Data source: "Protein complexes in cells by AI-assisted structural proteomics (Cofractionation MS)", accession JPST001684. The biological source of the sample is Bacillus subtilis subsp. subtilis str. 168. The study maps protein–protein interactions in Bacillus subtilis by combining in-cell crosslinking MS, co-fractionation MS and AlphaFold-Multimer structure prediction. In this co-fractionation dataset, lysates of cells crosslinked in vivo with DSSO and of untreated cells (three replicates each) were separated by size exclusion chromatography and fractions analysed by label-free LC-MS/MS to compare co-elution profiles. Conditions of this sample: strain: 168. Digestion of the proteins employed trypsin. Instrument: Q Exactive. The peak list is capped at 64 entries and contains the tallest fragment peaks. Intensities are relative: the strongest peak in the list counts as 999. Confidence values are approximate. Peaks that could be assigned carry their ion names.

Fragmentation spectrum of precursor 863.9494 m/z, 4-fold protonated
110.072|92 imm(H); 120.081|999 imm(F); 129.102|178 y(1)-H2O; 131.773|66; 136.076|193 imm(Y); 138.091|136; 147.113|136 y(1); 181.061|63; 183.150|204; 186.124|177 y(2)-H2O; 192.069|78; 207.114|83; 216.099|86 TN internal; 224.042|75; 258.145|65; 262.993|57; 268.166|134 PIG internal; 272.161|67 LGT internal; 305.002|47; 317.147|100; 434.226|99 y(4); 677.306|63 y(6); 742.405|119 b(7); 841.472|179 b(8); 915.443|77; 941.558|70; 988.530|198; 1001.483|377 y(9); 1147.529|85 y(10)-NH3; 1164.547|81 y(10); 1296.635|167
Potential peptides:
1. LGKSDLQVFPIGLGTNAVGGHNLYPNLNEETGK (strong)
Mods: none | Monoisotopic mass: 3451.7736 Da | Mass error: -1.5 ppm | Intensity explained: 67% | Cleavages seen: 7 of 32 | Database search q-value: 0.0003 | Precursor neutral mass: 3451.768 Da | Order not fixed by the main ion series: L1-Q7, F9-L23, P25-L27, N28-E29, E30-G32